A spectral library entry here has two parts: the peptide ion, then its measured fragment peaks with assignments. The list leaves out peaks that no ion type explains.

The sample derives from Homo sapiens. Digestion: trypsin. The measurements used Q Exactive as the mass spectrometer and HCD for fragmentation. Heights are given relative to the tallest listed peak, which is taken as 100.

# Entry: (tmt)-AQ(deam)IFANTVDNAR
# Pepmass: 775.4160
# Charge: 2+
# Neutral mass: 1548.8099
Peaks
mz 120.0809 | ab 14 | ann F immonium
mz 175.1189 | ab 29 | ann y1
mz 230.0763 | ab 4 | ann internal DN
mz 230.1700 | ab 100 | ann whole tag
mz 246.1560 | ab 4 | ann y2
mz 273.2117 | ab 15 | ann a1
mz 301.2072 | ab 22 | ann b1
mz 343.1745 | ab 4 | ann y3-NH3
mz 360.1987 | ab 69 | ann y3
mz 402.2547 | ab 22 | ann a2
mz 430.2491 | ab 63 | ann b2
mz 458.1953 | ab 4 | ann y4-NH3
mz 475.2228 | ab 4 | ann y4
mz 515.3383 | ab 8 | ann a3
mz 543.3340 | ab 36 | ann b3
mz 662.4062 | ab 8 | ann a4
mz 690.4053 | ab 31 | ann b4
mz 743.4348 | ab 13 | ann b5-H2O
mz 761.4391 | ab 32 | ann b5
mz 789.3841 | ab 12 | ann y7
mz 860.4189 | ab 13 | ann y8
mz 875.4796 | ab 19 | ann b6
mz 1007.4879 | ab 18 | ann y9
mz 1120.5718 | ab 13 | ann y10
Confidence: fairly high